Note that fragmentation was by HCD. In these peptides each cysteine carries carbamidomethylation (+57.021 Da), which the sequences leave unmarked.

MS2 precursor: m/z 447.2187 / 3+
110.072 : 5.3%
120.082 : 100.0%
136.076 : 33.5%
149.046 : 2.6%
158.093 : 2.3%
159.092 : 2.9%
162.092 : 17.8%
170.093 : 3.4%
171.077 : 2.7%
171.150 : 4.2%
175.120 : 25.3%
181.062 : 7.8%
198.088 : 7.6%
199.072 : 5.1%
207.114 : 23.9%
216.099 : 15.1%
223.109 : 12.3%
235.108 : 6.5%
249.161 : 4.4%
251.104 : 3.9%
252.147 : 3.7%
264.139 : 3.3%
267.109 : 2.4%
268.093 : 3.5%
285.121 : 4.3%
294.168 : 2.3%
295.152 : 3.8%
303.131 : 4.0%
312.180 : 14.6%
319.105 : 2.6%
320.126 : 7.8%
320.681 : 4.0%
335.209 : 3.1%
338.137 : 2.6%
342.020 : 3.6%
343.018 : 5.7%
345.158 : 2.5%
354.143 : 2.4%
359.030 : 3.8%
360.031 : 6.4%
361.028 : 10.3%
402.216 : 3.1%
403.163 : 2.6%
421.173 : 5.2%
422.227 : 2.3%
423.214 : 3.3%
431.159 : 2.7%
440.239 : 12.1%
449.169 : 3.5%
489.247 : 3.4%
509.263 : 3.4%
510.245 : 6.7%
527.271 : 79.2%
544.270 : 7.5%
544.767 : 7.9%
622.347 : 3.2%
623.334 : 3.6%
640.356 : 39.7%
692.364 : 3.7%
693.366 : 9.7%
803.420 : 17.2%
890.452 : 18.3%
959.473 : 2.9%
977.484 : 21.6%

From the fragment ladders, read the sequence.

The precursor appears at m/z 447.2187 with charge 3+; its neutral mass is 1338.634 Da.

y series (read from the C-terminus; start 19.018, water plus a proton):
y1 175.120: +156.102 = R
y2 312.180: +137.060 = H
y3 440.239: +128.059 = Q
y4 527.271: +87.032 = S
y5 640.356: +113.085 = L/I
y6 803.420: +163.064 = Y
y7 890.452: +87.032 = S
y8 977.484: +87.032 = S
Subtract the last y ion from the whole peptide (MH+): 362.16 = a gap of unknown composition

Combined: [362.16 Da]SSYLSQHR. These steps give only the mass of each gap. L is written for L/I.

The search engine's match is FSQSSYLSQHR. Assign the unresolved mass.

FSQ weighs 362.159, for the gap of 362.16.
Peptide mass: 1338.632 Da (calculated).

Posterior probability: 0.99
Ions assigned: 175.120 = y(1) +R; 312.180 = y(2) +H; 440.239 = y(3) +Q; 527.271 = y(4) +S; 264.139 = y(4)(2+); 640.356 = y(5) +L; 320.681 = y(5)(2+); 803.420 = y(6) +Y; 402.216 = y(6)(2+); 890.452 = y(7) +S; 977.484 = y(8) +S; 489.247 = y(8)(2+); 235.108 = b(2) +FS; 158.093 = y(1)-17; 294.168 = y(2)-18; 295.152 = y(2)-17; 422.227 = y(3)-18; 423.214 = y(3)-17; 509.263 = y(4)-18; 510.245 = y(4)-17; 622.347 = y(5)-18; 623.334 = y(5)-17; 959.473 = y(8)-18; 544.270 = y(9)-18(2+); 544.767 = y(9)-17(2+); 345.158 = b(3)-18; 207.114 = a(2); 198.088 = SQ-18 internal; 216.099 = SQ internal; 223.109 = SY-28 internal; 251.104 = SY internal; 285.121 = SQS-18 internal; 303.131 = SQS internal; 320.126 = SSY-18 internal; 338.137 = SSY internal; 110.072 = imm H; 120.082 = imm F; 136.076 = imm Y